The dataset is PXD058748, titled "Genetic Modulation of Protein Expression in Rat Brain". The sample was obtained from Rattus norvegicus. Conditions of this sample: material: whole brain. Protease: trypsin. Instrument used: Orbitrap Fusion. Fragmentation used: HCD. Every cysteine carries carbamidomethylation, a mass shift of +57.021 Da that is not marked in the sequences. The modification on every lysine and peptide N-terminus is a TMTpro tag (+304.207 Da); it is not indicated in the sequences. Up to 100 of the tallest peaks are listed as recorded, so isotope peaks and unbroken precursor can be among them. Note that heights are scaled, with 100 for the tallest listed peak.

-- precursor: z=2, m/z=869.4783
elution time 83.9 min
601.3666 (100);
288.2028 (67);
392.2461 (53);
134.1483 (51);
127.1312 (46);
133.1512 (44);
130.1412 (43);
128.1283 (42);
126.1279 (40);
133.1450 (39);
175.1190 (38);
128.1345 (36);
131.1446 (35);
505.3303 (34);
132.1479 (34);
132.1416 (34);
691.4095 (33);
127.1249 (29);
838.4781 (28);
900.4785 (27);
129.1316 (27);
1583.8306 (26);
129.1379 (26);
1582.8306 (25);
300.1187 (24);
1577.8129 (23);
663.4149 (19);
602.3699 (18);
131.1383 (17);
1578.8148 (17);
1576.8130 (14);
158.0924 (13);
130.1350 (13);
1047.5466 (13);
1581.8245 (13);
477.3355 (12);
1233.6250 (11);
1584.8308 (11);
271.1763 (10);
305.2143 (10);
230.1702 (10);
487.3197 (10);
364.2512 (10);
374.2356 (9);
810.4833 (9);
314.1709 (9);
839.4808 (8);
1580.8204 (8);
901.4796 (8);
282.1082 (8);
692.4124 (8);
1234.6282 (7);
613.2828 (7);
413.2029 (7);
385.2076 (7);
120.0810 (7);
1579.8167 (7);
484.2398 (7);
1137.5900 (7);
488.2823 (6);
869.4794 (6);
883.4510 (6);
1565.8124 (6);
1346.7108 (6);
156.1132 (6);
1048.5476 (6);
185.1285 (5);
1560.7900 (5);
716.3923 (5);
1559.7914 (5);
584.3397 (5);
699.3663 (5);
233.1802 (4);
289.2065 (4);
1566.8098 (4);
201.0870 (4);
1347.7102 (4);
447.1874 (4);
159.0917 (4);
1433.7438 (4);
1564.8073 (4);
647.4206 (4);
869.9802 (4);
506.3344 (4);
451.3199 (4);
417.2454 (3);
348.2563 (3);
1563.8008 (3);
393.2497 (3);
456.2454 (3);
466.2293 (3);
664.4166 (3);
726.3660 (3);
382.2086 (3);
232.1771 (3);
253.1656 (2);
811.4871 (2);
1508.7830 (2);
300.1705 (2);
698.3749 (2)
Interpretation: SLWFPSDLAELR - 0.99
Modifications: only the fixed ones | Precursor mass error: -0.1 ppm | Bond coverage: 10 of 11 | Source protein: LOC681708 protein (Tmem41a, A0A9K3Y6N6) | Position in protein: 41-52 | Protein's organism: Rattus norvegicus | Neutral mass: 1736.942 Da
Fragment assignments: 601.3666 y_5, 288.2028 y_2, 392.2461 b_1, 134.1483 tag reporter, 127.1312 tag reporter, 133.1512 tag reporter, 130.1412 tag reporter, 128.1283 tag reporter, 126.1279 tag reporter, 133.1450 tag reporter, 175.1190 y_1, 128.1345 tag reporter, 131.1446 tag reporter, 505.3303 b_2, 132.1479 tag reporter, 132.1416 tag reporter, 691.4095 b_3, 127.1249 tag reporter, 838.4781 b_4, 900.4785 y_8, 129.1316 tag reporter, 129.1379 tag reporter, 300.1187 int. PSD, 663.4149 a_3, 602.3699 y_5 iso1, 131.1383 tag reporter, 158.0924 y_1-NH3, 130.1350 tag reporter, 1047.5466 y_9, 477.3355 a_2, 1233.6250 y_10, 271.1763 y_2-NH3, 305.2143 whole tag, 487.3197 b_2-H2O, 364.2512 a_1, 810.4833 a_4, 314.1709 int. LAE, 839.4808 b_4 iso1, 901.4796 y_8 iso1, 282.1082 int. PSD-H2O, 692.4124 b_3 iso1, 1234.6282 y_10 iso1, 613.2828 int. PSDLAE, 413.2029 int. PSDL, 120.0810 immonium F, 484.2398 int. PSDLA, 1137.5900 b_7, 488.2823 y_4, 869.4794 prec^2, 883.4510 y_8-NH3, 1346.7108 y_11, 1048.5476 y_9 iso1, 185.1285 int. LA, 716.3923 y_6, 584.3397 y_5-NH3, 699.3663 y_6-NH3, 289.2065 y_2 iso1, 201.0870 int. AE, 1347.7102 y_11 iso1, 447.1874 int. FPSD, 159.0917 immonium W, 869.9802 prec^2 iso1, 506.3344 b_2 iso1, 417.2454 y_3, 393.2497 b_1 iso1, 664.4166 a_3 iso1, 811.4871 a_4 iso1, 300.1705 int. LW